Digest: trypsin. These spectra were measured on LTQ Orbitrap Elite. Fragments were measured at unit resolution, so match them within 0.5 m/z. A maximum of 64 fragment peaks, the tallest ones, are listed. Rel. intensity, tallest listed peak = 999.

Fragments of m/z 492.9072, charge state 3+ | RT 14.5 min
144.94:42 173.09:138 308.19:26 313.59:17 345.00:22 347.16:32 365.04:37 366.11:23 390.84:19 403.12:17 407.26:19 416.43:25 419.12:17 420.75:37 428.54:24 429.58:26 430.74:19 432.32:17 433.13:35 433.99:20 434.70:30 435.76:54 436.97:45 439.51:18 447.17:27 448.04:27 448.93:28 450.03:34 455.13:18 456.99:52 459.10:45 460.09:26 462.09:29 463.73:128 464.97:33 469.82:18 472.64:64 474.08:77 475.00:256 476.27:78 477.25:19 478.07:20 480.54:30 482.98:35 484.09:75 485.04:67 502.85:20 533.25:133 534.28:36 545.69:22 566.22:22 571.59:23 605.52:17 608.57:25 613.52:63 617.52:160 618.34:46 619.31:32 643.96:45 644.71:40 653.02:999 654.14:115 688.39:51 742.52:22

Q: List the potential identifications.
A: TAASNRDDLGETAR (confidence 99%)

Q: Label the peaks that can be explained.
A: 173.09: b2 | 347.16: y3 | 463.73: b9-H2O++ | 476.27: y4 | 477.25: y4 M+1 | 533.25: y5 | 534.28: y5 M+1 | 617.52: y11++ | 653.02: y12++